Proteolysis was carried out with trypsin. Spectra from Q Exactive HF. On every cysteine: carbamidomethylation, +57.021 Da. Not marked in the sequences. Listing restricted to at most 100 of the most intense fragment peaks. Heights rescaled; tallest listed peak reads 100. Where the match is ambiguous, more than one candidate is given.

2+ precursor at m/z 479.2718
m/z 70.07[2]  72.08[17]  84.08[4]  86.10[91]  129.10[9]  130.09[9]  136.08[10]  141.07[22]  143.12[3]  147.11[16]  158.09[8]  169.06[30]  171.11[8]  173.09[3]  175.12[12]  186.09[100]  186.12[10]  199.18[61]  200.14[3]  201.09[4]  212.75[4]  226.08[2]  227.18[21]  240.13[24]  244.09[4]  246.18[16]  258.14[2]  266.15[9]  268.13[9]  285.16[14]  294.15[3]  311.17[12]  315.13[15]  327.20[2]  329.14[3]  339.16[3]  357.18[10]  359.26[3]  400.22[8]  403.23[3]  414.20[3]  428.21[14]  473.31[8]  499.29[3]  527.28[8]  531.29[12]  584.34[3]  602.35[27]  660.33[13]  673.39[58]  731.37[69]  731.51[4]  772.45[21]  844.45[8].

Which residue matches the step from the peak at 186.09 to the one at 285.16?
They sit 99.07 apart, and that matches valine (V) (residue mass 99.07).

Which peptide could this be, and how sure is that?
ANVAENIVK
Conf.: high

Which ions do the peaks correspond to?
imm V at 72.08; imm K-NH3 at 84.08; imm L/I at 86.10; y1-H2O at 129.10; y1-NH3 at 130.09; int. VA-CO at 143.12; y1 at 147.11; a2 at 158.09; b2-NH3 at 169.06; int. VA at 171.11; int. AE-CO at 173.09; b2 at 186.09; int. AE at 201.09; int. EN-H2O at 226.08; int. EN at 244.09; y2 at 246.18; b3-NH3 at 268.13; b3 at 285.16; int. AEN at 315.13; int. NIV at 327.20; b4-NH3 at 339.16; int. ENI at 357.18; y3 at 359.26; int. AENI at 428.21; y4 at 473.31; y5-H2O at 584.34; y5 at 602.35; y6 at 673.39; y7 at 772.45

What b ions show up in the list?
b2 and b3.

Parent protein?
Pyruvate dehydrogenase [ubiquinone] (poxB, A0A4Y4B5I4, Microbacterium maritypicum), residues 2 to 10.